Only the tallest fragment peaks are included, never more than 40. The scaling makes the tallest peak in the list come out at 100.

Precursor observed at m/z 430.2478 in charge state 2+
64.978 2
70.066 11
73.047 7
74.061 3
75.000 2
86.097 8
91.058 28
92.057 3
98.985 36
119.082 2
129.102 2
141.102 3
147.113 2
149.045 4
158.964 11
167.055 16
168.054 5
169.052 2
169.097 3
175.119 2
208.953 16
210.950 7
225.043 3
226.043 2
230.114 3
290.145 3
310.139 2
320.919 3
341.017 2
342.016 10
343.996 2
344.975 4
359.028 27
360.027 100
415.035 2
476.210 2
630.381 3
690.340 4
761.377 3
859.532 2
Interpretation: TQVVVADK, 85%
PTMs: none
Calculated monoisotopic mass: 858.4811 Da
Error: -0.0 ppm
Backbone bonds with an ion: 2 of 7
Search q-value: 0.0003
Protein: Putative subtilase family protein (NVIE_029250, A0A060HNZ2)
Position in protein: 439-446
Organism: Nitrososphaera viennensis
Measured neutral mass: 858.481 Da
Stretches of unproven order: T1-Q2, V3-D7
What each peak is:
64.978 2 unassigned
70.066 11 unassigned
73.047 7 unassigned
74.061 3 a1
75.000 2 unassigned
86.097 8 unassigned
91.058 28 unassigned
92.057 3 unassigned
98.985 36 unassigned
119.082 2 unassigned
129.102 2 y1-H2O
141.102 3 unassigned
147.113 2 y1
149.045 4 unassigned
158.964 11 unassigned
167.055 16 unassigned
168.054 5 unassigned
169.052 2 unassigned
169.097 3 unassigned
175.119 2 unassigned
208.953 16 unassigned
210.950 7 unassigned
225.043 3 unassigned
226.043 2 unassigned
230.114 3 b2
290.145 3 unassigned
310.139 2 unassigned
320.919 3 unassigned
341.017 2 unassigned
342.016 10 unassigned
343.996 2 unassigned
344.975 4 unassigned
359.028 27 unassigned
360.027 100 unassigned
415.035 2 unassigned
476.210 2 unassigned
630.381 3 y6
690.340 4 unassigned
761.377 3 unassigned
859.532 2 unassigned

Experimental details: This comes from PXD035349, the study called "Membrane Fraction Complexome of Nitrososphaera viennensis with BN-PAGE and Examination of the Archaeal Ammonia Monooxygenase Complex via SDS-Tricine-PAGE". Species: Nitrososphaera viennensis EN76. Membrane fractions were isolated by ultracentrifugation, solubilised with DDM and separated by 3-12% BN-PAGE or 15% SDS-Tricine-PAGE. Gel bands were reduced, alkylated and digested with trypsin, chymotrypsin or GluC, then desalted on C18 StageTips. Analysis by nanoLC-MS/MS on a Q Exactive HF-X with HCD. Sample conditions: strain: EN76; material: membrane fraction; medium: freshwater medium with ammonium chloride and pyruvate; setting: continuous bioreactor culture; extract: n-dodecyl-beta-D-maltoside solubilised membrane proteins, gel bands. The protease here was trypsin. Multiply charged fragments may be listed at their singly charged m/z, since the data were charge-deconvoluted.